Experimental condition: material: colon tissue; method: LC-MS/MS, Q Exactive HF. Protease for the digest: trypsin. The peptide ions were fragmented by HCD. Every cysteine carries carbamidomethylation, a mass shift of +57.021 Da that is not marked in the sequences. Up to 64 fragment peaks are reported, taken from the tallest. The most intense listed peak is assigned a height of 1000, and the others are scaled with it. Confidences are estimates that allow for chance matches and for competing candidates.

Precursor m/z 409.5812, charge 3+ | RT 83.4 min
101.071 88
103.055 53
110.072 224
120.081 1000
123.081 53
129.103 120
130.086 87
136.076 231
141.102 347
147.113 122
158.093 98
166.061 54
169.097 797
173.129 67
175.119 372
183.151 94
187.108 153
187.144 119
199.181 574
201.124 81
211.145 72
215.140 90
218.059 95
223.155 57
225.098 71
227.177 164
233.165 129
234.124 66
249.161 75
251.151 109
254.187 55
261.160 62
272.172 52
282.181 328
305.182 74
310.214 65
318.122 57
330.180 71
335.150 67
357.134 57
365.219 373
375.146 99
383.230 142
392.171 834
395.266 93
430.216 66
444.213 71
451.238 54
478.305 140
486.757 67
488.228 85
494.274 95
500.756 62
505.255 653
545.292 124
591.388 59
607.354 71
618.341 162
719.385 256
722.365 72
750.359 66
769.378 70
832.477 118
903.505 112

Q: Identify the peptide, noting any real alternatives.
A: LLPAITILGCR - 0.99

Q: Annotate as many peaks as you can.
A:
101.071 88 none
103.055 53 none
110.072 224 none
120.081 1000 none
123.081 53 none
129.103 120 none
130.086 87 none
136.076 231 none
141.102 347 none
147.113 122 none
158.093 98 y(1)-NH3
166.061 54 none
169.097 797 none
173.129 67 none
175.119 372 y(1)
183.151 94 none
187.108 153 none
187.144 119 none
199.181 574 a(2)
201.124 81 none
211.145 72 none
215.140 90 none
218.059 95 none
223.155 57 none
225.098 71 none
227.177 164 b(2)
233.165 129 none
234.124 66 none
249.161 75 none
251.151 109 none
254.187 55 none
261.160 62 none
272.172 52 none
282.181 328 internal-LPA
305.182 74 none
310.214 65 none
318.122 57 y(2)-NH3
330.180 71 none
335.150 67 y(2)
357.134 57 none
365.219 373 none
375.146 99 y(3)-NH3
383.230 142 internal-PAIT
392.171 834 y(3)
395.266 93 b(4)
430.216 66 none
444.213 71 none
451.238 54 none
478.305 140 none
486.757 67 none
488.228 85 y(4)-NH3
494.274 95 none
500.756 62 none
505.255 653 y(4)
545.292 124 none
591.388 59 b(6)-H2O
607.354 71 none
618.341 162 y(5)
719.385 256 y(6)
722.365 72 none
750.359 66 none
769.378 70 none
832.477 118 y(7)
903.505 112 y(8)